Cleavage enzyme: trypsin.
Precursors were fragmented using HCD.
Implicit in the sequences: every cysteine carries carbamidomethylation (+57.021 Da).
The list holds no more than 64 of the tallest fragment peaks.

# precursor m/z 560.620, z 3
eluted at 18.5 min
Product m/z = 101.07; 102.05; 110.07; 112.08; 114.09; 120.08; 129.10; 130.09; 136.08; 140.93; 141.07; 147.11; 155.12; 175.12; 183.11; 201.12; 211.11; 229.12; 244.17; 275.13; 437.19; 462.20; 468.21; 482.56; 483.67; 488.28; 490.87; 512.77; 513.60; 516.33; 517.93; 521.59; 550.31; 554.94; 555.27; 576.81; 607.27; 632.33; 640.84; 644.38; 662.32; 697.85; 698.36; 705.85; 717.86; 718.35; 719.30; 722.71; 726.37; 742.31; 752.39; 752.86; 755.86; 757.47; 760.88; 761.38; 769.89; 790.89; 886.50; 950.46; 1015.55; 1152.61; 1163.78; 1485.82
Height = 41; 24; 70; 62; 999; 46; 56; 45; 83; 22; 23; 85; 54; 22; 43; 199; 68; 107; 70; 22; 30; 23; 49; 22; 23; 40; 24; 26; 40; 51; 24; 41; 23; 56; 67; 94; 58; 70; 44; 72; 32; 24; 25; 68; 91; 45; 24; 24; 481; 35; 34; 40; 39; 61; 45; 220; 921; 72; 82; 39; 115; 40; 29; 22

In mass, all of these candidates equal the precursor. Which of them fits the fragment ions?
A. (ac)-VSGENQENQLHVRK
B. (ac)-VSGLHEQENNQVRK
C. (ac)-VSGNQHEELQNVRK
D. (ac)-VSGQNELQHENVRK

Chosen: C ((ac)-VSGNQHEELQNVRK).

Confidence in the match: very strong, 99%
Peak labels:
mz,ion
101.07,Imm-Q
102.05,Imm-E
110.07,Imm-H
114.09,a1
129.10,y1-18
130.09,y1-17
147.11,y1
201.12,a2
211.11,b2-18
229.12,b2
437.19,int GNQH
462.20,b8^2
513.60,y13^3
516.33,y4
554.94,parent-17^3
576.81,y9^2
632.33,y10-17^2
640.84,y10^2
644.38,y5
717.86,y12-17^2
726.37,y12^2
757.47,y6
760.88,y13-18^2
761.38,y13-17^2
769.89,y13^2
886.50,y7
1015.55,y8
1152.61,y9